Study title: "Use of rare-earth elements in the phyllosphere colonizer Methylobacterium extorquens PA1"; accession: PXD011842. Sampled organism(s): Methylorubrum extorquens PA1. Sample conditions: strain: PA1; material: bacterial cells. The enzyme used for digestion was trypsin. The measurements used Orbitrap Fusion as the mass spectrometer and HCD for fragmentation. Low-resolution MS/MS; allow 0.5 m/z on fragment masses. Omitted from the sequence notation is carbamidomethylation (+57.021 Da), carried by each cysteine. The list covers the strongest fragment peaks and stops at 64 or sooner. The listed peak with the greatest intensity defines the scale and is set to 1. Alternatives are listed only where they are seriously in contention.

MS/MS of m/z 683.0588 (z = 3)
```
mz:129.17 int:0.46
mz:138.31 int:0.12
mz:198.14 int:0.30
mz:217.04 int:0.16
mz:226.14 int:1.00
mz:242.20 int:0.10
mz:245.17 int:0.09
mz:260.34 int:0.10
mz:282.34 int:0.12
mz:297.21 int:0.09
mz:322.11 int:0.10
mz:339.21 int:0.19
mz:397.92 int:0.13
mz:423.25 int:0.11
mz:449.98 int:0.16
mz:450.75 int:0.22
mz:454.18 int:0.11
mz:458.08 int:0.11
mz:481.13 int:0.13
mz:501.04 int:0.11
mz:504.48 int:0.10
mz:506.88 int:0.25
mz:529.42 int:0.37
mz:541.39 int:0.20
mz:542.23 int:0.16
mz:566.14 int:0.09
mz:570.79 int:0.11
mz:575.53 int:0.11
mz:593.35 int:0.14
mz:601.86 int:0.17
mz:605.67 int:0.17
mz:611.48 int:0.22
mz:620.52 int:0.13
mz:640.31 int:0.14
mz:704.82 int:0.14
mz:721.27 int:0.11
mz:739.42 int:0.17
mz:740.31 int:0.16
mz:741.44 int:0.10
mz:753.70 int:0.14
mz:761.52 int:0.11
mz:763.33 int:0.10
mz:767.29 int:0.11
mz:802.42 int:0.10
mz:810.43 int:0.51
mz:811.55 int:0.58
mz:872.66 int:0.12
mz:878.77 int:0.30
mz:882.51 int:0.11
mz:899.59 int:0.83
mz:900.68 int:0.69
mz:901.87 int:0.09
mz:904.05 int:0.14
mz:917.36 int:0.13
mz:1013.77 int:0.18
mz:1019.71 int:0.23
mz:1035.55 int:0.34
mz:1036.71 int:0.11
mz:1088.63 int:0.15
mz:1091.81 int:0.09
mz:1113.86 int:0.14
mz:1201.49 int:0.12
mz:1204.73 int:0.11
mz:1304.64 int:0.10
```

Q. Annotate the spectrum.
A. 899.59 = y8+, 810.43 = b8+, 129.17 = y1-H2O+, 529.42 = b5+, 1035.55 = b10+, 506.88 = y9++, 541.39 = y5+, 739.42 = b7+, 882.51 = y8-NH3+, 570.79 = y10++, 1036.71 = b10+ isotope, 454.18 = b9++, 242.20 = y2-H2O+, 802.42 = y7+ or b15++, 260.34 = y2+

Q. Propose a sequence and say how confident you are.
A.
1. KEEAAPLAPQLPFNPALLK (confidence 0.99)

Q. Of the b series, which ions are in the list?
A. b5, b7, b8, b9 and b10.

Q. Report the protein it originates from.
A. DNA-directed RNA polymerase subunit alpha (rpoA, B7L0S5), residues 239 to 257.

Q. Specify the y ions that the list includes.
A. y2, y5, y8, y9 and y10.